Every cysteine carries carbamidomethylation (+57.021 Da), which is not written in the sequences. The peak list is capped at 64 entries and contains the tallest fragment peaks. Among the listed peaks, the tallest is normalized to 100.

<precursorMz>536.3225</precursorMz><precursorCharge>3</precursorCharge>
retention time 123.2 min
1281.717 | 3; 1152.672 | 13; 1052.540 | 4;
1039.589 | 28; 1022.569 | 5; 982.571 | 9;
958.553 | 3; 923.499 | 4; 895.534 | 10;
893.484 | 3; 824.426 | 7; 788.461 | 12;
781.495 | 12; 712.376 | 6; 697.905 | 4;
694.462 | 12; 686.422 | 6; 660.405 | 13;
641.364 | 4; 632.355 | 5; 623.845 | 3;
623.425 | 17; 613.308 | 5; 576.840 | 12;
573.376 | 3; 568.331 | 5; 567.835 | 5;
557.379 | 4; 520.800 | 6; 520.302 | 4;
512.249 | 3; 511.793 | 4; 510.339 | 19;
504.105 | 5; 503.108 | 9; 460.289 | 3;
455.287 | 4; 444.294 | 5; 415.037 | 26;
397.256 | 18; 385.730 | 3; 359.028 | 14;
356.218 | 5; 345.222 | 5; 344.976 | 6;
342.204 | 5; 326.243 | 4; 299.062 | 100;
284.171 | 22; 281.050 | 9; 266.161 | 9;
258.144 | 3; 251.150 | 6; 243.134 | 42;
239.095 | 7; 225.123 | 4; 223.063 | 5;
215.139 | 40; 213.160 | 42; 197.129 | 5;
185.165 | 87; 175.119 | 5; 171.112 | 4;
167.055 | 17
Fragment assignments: 171.11 internal LG | 185.17 a2 | 213.16 b2 | 215.14 internal LE-CO | 225.12 internal LE-H2O | 243.13 internal LE | 251.15 internal LH | 258.14 internal LGS | 266.16 y2-H2O | 284.17 y2 | 326.24 b3 | 342.20 internal VLE | 356.22 internal LEL | 397.26 y3 | 455.29 b4 | 510.34 y4 | 520.30 y10^2 | 567.84 y11-H2O^2 | 568.33 y11-NH3^2 | 576.84 y11^2 | 623.43 y5 | 632.36 y12-H2O^2 | 641.36 y12^2 | 694.46 y6 | 697.91 y13^2 | 781.50 y7 | 895.53 y8 | 982.57 y9 | 1022.57 y10-NH3 | 1039.59 y10 | 1152.67 y11 | 1281.72 y12
Proposed peptide: LVLELGSNSAIILHK
Assignment confidence: 99%
Modifications: none; Molecular formula: C73H127N19O21; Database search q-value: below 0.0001; Protein match: Aldehyde dehydrogenase (aldH1, O66573); Order not fixed by the main ion series: L1-V2, H14-K15

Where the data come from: Sampled organism(s): Aquifex aeolicus. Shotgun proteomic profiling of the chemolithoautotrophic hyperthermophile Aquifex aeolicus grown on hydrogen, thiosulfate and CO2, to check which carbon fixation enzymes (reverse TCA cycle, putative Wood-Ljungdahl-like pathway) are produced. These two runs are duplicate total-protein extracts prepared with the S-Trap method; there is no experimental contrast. Experimental condition: strain: VF5; material: cells; medium: SME mineral medium with thiosulfate under H2/CO2; time: late exponential phase; extract: total protein extract (5% SDS), S-Trap digestion. The protease here was trypsin. Instrument used: Q Exactive. Fragmentation used: HCD.